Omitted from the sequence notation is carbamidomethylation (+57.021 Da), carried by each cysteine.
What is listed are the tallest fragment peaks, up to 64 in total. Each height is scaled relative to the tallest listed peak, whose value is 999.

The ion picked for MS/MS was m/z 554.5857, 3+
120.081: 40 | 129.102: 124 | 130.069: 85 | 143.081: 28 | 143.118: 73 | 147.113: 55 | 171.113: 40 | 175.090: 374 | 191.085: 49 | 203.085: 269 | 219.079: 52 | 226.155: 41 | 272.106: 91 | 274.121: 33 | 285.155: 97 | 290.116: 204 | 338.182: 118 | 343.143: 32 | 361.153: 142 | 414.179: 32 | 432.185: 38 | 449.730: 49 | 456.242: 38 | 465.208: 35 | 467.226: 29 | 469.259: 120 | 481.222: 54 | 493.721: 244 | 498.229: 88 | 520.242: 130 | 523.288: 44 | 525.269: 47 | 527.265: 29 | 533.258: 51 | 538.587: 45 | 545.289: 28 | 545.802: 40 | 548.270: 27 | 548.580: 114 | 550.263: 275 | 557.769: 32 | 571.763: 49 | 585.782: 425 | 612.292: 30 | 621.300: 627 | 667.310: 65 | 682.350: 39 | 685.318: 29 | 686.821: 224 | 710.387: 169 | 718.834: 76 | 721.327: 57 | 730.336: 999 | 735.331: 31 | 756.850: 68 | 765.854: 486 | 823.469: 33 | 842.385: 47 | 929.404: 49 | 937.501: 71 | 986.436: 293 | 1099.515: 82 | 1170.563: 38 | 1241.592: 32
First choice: MASMAAIGSCSKEYR, almost certain, 99%
PTMs: only the fixed ones; Elemental formula: C67H112N20O23S3; Monoisotopic mass: 1660.7371 Da; Matched intensity: 74%; Bond coverage: 12 of 14; Neutral mass: 1660.735 Da; Residues the ladder does not order: S11-K12, Y14-R15
Marked peaks:
ion	m/z
int. AA	143.081
int. IG-CO	143.118
int. IG	171.113
a(2)	175.090
int. SM-CO	191.085
b(2)	203.085
int. SM	219.079
b(3)-H2O	272.106
int. MAA	274.121
b(3)	290.116
y(2)	338.182
int. ASMA	361.153
y(7)++	465.208
y(3)	467.226
y(8)++	493.721
parent-H2O+++	548.580
y(9)++	550.263
y(10)++	585.782
y(11)-H2O++	612.292
y(11)++	621.300
y(5)	682.350
y(12)++	686.821
y(13)-H2O++	721.327
y(13)++	730.336
y(14)-H2O++	756.850
y(14)++	765.854
y(6)	842.385
y(8)	986.436
y(9)	1099.515
y(10)	1170.563
y(11)	1241.592

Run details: Fragmentation = HCD. Sample: chemically synthesised peptides.